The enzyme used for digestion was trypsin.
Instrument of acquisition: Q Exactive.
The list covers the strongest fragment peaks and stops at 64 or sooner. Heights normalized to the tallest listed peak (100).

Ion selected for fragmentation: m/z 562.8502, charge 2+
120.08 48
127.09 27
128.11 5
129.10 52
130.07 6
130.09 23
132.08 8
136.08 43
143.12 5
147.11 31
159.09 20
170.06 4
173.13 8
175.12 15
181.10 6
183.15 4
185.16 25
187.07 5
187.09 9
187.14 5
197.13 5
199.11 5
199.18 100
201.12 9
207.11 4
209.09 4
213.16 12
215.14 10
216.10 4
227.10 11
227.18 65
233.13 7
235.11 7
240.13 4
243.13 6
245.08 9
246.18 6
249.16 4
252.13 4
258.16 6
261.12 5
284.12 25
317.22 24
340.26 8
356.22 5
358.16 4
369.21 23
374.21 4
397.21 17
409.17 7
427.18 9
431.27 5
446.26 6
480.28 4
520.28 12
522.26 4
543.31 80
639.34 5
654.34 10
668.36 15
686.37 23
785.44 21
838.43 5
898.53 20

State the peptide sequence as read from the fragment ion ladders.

The precursor sits at m/z 562.8502 with charge 2+, so the neutral mass is 1123.686 Da.

y series, reading in from the C-terminus, initial value water plus a proton (19.018):
y1 147.11: +128.09 = K
y3 317.22: +170.11 = possibly A + V, or G + L/I
y4 446.26: +129.04 = E
y5 543.31: +97.05 = P
y6 686.37: +143.06 = E(+14.02)
y7 785.44: +99.07 = V
y8 898.53: +113.09 = L/I
The whole peptide (MH+) lies 226.16 above the last y ion, matching perhaps L/I + L/I

b ions in order from the N-terminus, measured from a proton (1.007):
b2 227.18: +226.17 = perhaps L/I + L/I
b3 340.26: +113.08 = L/I

Result: <226.17>LVE(me)PE<170.11>K, incomplete where a mass is shown. L stands for leucine or isoleucine, which have the same mass.

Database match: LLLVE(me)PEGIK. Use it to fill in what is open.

LL accounts for the 226.17 gap (calc. 226.168).
GI accounts for the 170.11 gap (calc. 170.106).
Whole peptide: calculated 1123.685 Da, measured 1123.686.

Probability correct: 90%
What each peak is:
147.11  y1
317.22  y3
446.26  y4
543.31  y5
686.37  y6
785.44  y7
898.53  y8
227.18  b2
340.26  b3
129.10  y1-H2O
130.09  y1-NH3
668.36  y6-H2O
199.18  a2
185.16  LV-CO internal
187.07  EG internal
199.11  PE-CO internal
209.09  PE-H2O internal
213.16  LV internal
215.14  VE(me)-CO internal
227.10  PE internal
243.13  VE(me) internal
284.12  PEG internal
356.22  LVE(me) internal
397.21  PEGI internal
427.18  E(me)PEG internal